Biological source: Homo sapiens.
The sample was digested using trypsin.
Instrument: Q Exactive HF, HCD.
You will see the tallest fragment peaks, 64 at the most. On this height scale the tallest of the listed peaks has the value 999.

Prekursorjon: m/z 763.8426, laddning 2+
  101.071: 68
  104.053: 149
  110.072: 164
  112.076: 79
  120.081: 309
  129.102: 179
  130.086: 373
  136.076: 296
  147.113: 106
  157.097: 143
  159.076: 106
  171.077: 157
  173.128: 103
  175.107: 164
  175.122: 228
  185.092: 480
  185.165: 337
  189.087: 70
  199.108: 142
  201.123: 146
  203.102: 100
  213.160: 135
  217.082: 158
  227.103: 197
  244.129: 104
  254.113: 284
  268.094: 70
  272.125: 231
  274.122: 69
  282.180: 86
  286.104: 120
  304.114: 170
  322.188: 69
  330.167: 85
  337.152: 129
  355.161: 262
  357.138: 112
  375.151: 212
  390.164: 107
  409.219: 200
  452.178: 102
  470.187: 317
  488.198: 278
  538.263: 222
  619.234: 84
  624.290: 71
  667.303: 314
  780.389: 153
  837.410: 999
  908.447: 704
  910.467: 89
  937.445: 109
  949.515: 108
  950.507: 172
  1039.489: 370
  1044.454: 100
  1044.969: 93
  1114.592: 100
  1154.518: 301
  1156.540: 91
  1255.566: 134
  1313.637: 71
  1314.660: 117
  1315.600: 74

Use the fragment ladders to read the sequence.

The neutral mass calculated from the precursor m/z 763.8426 and charge 2+ is 1525.671 Da.

In the y series, reading runs from the C-terminus and begins at water plus a proton (19.018):
y2 322.188: +303.170 = tentatively F + R, order unknown
y3 409.219: +87.031 = S
y4 538.263: +129.044 = E
y5 667.303: +129.040 = E
y6 780.389: +113.086 = L/I
y7 837.410: +57.021 = G
y8 908.447: +71.037 = A
y9 1039.489: +131.042 = M
y10 1154.518: +115.029 = D
y11 1255.566: +101.048 = T
Remainder from the last y ion to MH+: 271.11 = tentatively D + R, order unknown

b series, read from the N-terminus, starting from a proton (1.007):
b2 185.092: +184.085 = tentatively P + S, order unknown
b3 272.125: +87.033 = S
b5 488.198: +216.073 = tentatively D + T, or E + S, order unknown
b6 619.234: +131.036 = M

These steps get as far as [184.085 Da]STDMAGLEES[303.170 Da], leaving the gaps open. L = Leu or Ile.

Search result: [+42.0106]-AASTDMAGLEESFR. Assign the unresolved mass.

[+42.0106]-AA accounts for the 184.085 gap (calc. 184.085).
FR accounts for the 303.170 gap (calc. 303.170).
Calculated mass 1525.672 Da; observed 1525.671 Da.

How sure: 99%
Interpreted peaks:
ion	m/z
y2	322.188
y3	409.219
y4	538.263
y5	667.303
y6	780.389
y7	837.410
y8	908.447
y9	1039.489
y10	1154.518
y11	1255.566
b2	185.092
b3	272.125
b5	488.198
b6	619.234
b3-H2O	254.113
b4-H2O	355.161
b5-H2O	470.187
a2	157.097
a3	244.129
internal AS	159.076
internal ST-H2O	171.077
internal ST	189.087
internal TD	217.082
internal STD-H2O	286.104
internal STD	304.114
internal ASTD	375.151
imm. M	104.053
imm. F	120.081